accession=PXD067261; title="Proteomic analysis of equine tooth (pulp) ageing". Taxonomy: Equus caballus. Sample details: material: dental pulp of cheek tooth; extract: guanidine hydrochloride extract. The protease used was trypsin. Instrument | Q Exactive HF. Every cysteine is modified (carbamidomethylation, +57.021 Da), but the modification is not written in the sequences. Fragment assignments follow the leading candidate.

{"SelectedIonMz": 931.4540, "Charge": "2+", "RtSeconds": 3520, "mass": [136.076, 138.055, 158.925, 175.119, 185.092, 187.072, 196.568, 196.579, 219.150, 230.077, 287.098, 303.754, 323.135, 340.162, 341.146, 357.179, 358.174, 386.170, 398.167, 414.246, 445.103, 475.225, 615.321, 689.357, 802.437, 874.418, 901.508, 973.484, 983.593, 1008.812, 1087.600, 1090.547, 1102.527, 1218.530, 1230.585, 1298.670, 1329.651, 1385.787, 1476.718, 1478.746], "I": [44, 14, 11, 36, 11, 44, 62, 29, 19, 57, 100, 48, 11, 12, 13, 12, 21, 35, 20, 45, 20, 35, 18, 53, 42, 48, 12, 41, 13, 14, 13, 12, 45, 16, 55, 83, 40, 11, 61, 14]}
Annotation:
y1: 175.119
y4: 414.246
y6: 615.321
y8: 874.418
y9: 973.484
y10: 1102.527
y11: 1230.585
y12: 1329.651
y13: 1476.718
b2: 230.077
b3: 287.098
b4: 386.170
a4: 358.174
internal-SP: 185.092
internal-VQE: 357.179
Proposed peptide: DNGVFVQEVMQNSPAAR
Probability: 99%
Alternatives: nothing close
PTMs: none
Formula: C78H124N24O27S
Explained intensity: 48%
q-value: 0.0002
Protein: AHNAK nucleoprotein (AHNAK, A0A3Q2HJF2)
Location: 30-46
Protein's organism: Equus caballus
Residues whose order the peaks leave open: D1-N2, M10-Q11, N12-S13, P14-A16